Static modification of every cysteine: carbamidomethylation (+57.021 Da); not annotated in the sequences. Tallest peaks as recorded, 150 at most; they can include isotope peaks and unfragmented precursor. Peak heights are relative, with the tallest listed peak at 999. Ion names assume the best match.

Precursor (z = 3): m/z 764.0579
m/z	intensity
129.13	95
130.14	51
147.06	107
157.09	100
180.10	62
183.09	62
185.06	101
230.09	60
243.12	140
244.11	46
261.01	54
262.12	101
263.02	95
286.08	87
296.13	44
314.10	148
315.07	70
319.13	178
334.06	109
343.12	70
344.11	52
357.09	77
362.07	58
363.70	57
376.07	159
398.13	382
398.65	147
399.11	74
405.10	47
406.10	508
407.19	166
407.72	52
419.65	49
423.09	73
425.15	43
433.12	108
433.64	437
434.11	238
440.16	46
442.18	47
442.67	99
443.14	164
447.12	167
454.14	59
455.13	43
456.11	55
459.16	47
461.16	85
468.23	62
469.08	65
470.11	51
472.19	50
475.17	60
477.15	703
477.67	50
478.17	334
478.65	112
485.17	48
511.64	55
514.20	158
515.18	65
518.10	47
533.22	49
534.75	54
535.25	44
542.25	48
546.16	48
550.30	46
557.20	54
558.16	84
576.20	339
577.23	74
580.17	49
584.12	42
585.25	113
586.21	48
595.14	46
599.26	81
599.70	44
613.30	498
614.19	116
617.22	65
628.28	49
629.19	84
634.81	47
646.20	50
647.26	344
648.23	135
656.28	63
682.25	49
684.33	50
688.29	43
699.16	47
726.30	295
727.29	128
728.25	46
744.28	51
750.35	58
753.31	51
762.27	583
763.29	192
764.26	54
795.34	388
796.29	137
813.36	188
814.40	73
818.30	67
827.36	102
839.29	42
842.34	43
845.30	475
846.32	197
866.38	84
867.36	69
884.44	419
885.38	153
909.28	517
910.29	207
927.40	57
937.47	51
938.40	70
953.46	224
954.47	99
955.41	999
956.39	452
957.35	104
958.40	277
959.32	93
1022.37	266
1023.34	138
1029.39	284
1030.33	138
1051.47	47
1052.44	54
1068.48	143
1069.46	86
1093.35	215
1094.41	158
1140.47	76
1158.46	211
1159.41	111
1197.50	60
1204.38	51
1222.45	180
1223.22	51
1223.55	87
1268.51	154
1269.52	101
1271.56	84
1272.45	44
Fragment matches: 147.06 is y1+ +K, 262.12 is y2+ +D, 319.13 is y3+ +G, 406.10 is y4+ +S, 477.15 is y5+ +A, 576.20 is y6+ +V, 647.26 is y7+ +A, 909.28 is y9+ +M[Oxidation]D, 1022.37 is y10+ +I, 1093.35 is y11+ +A, 1222.45 is y12+ +E, 839.29 is y17++, 129.13 is b2++ +KQ, 443.14 is b4+ +AD, 514.20 is b5+ +A, 613.30 is b6+ +V, 726.30 is b7+ +L, 813.36 is b8+ +S, 884.44 is b9+ +A, 442.67 is b9++, 955.41 is b10+ +A, 1068.48 is b11+ +L, 534.75 is b11++, 1197.50 is b12+ +E, 599.26 is b12++, 1268.51 is b13+ +A, 634.81 is b13++, 459.16 is y5-H2O+, 558.16 is y6-H2O+, 629.19 is y7-H2O+, 744.28 is y8-H2O+, 425.15 is b4-H2O+, 795.34 is b8-H2O+, 866.38 is b9-H2O+, 937.47 is b10-H2O+, 938.40 is b10-NH3+, 585.25 is a6+, 515.18 is b5+ iso1, 577.23 is y6+ iso1, 614.19 is b6+ iso1, 648.23 is y7+ iso1, 727.29 is b7+ iso1, 814.40 is b8+ iso1, 885.38 is b9+ iso1, 910.29 is y9+ iso1, 956.39 is b10+ iso1, 1023.34 is y10+ iso1, 1069.46 is b11+ iso1, 1094.41 is y11+ iso1, 1269.52 is b13+ iso1
Candidate: KQADAVLSAALEAIM[Oxidation]DAVASGDK [confident, 99%]
PTMs: oxidation on M15 | Theoretical neutral mass: 2289.1522 Da | Error: -0.2 ppm | Share of listed intensity explained: 50% | Bonds covered: 19 of 22 | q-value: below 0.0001 | Species: Trichodesmium erythraeum | Observed mass: 2289.152 Da | Stretches of unproven order: K1-Q2, A3-D4, M15-D16

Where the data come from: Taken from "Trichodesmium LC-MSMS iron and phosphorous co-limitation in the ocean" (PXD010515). The sample under study is from Trichodesmium erythraeum IMS101. Sample conditions: strain: IMS101. The proteins underwent trypsin digestion. Mass spectrometer: Orbitrap Fusion. Low-resolution MS/MS; allow 0.5 m/z on fragment masses.